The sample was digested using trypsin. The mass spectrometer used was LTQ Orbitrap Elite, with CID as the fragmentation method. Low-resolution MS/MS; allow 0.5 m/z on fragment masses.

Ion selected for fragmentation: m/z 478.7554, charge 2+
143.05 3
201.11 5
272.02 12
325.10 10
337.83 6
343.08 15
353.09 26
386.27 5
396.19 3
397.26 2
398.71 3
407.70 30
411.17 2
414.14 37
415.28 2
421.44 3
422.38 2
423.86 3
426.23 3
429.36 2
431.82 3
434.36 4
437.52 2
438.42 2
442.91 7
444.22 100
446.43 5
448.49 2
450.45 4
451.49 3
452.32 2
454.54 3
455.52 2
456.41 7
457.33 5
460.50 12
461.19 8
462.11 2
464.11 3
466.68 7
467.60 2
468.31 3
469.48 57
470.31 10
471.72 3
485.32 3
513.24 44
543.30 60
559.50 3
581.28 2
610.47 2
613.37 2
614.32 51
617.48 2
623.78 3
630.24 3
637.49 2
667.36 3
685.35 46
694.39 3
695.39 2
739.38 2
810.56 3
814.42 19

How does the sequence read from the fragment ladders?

The precursor ion at m/z 478.7554 carries charge 2+, so its neutral mass is 955.496 Da.

The y series goes from the C-terminus, and its starting value is water plus a proton (19.018):
y(n) 444.22: +425.20 = a gap of unknown composition
y(n) 543.30: +99.08 = V
y(n) 614.32: +71.02 = A
y(n) 685.35: +71.03 = A
y(n) 814.42: +129.07 = E
MH+ minus the last y ion: 142.08 = perhaps A + A

b series | from N-terminus | start H+ (1.007):
b2 143.05: +142.04 = perhaps A + A
b3 272.02: +128.97 = E
b4 343.08: +71.06 = A
b5 414.14: +71.06 = A
b6 513.24: +99.10 = V
b8 739.38: +226.14 = a gap consistent with E + P, or L/I + L/I
Whole peptide (MH+, less water) minus the last b ion: 199.11 = a gap consistent with A + K/Q

What the steps support is (142.04 Da)EAAV(226.14 Da)(199.11 Da); they leave the rest open.

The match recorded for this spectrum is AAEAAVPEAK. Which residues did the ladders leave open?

142.04 = AA (calculated 142.074)
226.14 = PE (calculated 226.095)
199.11 = AK (calculated 199.132)
The whole peptide comes to 955.497 Da, against 955.496 measured.

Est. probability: 99%
Assignments:
444.22	y4
543.30	y5
614.32	y6
685.35	y7
814.42	y8
407.70	y8²⁺
143.05	b2
272.02	b3
343.08	b4
414.14	b5
513.24	b6
739.38	b8
201.11	y2-NH3
426.23	y4-H2O
667.36	y7-H2O
325.10	b4-H2O
396.19	b5-H2O
469.48	precursor-H2O²⁺
415.28	b5 13C